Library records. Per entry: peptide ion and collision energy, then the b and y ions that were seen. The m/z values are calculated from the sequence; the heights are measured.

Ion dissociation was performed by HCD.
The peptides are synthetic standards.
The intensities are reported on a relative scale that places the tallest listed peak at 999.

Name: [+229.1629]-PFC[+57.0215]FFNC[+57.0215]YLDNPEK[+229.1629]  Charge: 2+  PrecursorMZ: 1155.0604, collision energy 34
716.4140|999 y4+
602.3711|839 y3+
376.2757|529 y1+
634.3220|250 b3+
781.3904|210 b4+
474.2914|200 b2+
831.4410|190 y5+
928.4589|170 b5+
1593.7068|170 b10+
1042.5018|150 b6+
1202.5325|120 b7+
944.5250|110 y6+
1107.5884|80 y7+
1365.5958|70 b8+
1381.6620|50 y9+
1478.6798|50 b9+
1707.7498|50 b11+
505.3183|40 y2+
1267.6190|40 y8+
1528.7303|40 y10+

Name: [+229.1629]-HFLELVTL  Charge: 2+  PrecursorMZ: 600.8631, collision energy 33
378.7157|999 b4++
435.2578|649 b5++
756.4242|619 b4+
869.5082|509 b5+
233.1496|480 y2+
968.5767|180 b6+
514.2975|130 b2+
627.3816|120 b3+
367.2291|100 b1+
132.1019|60 y1+
535.3158|60 b7++
484.7920|40 b6++
332.2180|10 y3+
1069.6244|10 b7+

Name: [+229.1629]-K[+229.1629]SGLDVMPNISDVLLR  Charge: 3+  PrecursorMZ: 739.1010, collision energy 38
480.2999|999 b5++
529.8342|290 b6++
1026.5942|240 y9+
595.3544|220 b7++
500.3555|160 y4+
175.1190|110 y1+
959.5926|90 b5+
702.4145|80 y6+
700.9022|60 b9++
858.4738|60 b12++
929.5414|60 y8+
815.4985|40 y7+
1058.6610|40 b6+
1157.6348|40 y10+
1189.7015|40 b7+
1256.7031|40 y11+
366.2444|30 b3++
513.8007|30 y9++
615.3824|30 y5+
288.2030|20 y2+
294.2177|20 b1++
401.2871|20 y3+
422.7865|20 b4++
587.4281|20 b1+
337.7337|10 b2++
757.4443|10 b10++
1371.7301|10 y12+

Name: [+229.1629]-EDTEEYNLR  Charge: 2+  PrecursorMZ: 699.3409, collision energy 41
833.3726|999 b5+
175.1190|829 y1+
704.3300|639 b4+
924.4421|609 y7+
474.2397|579 b2+
565.3093|340 y4+
996.4359|320 b6+
1039.4691|290 y8+
694.3519|280 y5+
1110.4789|280 b7+
575.2874|260 b3+
359.2128|240 b1+
288.2030|130 y2+
1223.5630|120 b8+
402.2459|100 y3+
823.3945|30 y6+

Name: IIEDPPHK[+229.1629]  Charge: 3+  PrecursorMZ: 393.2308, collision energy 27
354.2237|999 y4++
532.8005|220 y7++
476.2585|160 y6++
257.1710|120 y2++
305.6974|110 y3++
610.3874|90 y3+
411.7372|70 y5++
376.2757|60 y1+
227.1754|50 b2+
513.3347|50 y2+
707.4402|20 y4+

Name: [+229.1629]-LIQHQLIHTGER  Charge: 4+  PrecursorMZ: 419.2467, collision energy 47
343.2543|999 b1+
175.1190|430 y1+
456.3383|380 b2+
584.3969|320 b3+
361.1830|240 y3+
462.2307|240 y4+
361.2315|170 b4++
425.2608|110 b5++
599.2896|80 y5+
721.4558|60 b4+
300.1484|50 y5++
304.1616|40 y2+
712.3737|30 y6+
825.4577|10 y7+